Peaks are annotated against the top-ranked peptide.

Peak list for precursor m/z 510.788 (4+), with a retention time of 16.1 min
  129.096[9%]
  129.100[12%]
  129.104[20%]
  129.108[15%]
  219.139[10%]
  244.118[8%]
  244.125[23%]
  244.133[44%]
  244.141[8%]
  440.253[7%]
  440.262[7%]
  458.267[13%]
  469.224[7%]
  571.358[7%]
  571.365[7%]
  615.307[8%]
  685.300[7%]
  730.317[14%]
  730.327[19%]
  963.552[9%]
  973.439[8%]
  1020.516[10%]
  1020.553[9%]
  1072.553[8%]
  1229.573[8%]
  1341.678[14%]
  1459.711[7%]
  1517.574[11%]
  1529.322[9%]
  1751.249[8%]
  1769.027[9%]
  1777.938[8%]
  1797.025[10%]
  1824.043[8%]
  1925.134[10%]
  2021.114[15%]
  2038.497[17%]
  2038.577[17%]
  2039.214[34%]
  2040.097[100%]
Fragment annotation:
244.133,y2 +PQ
615.307,y5 +FSH
730.317,y6 +D
973.439,y8 +DK
1072.553,y9 +V
1341.678,y12 +GVI
1824.043,y16
1925.134,y17 +T
458.267,b4
571.358,b5 +I
1797.025,b16
440.253,b4-H2O
1769.027,a16
469.224,int. FSHP
ID: DTKLIKGVIVDKDFSHPQ - 0.99
Elemental formula: C92H150N24O28; Intensity explained: 29%; Bond coverage: 10 of 17; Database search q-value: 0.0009; Source protein: T-complex protein 1 subunit epsilon (CCT5, P48643); Location: 221-238; Taxon: Homo sapiens

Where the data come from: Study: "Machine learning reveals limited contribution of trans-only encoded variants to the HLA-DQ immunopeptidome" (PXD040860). The sample comes from Homo sapiens. Keep in mind that nobody digested this sample with a protease before measuring it. Run on TripleTOF 5600.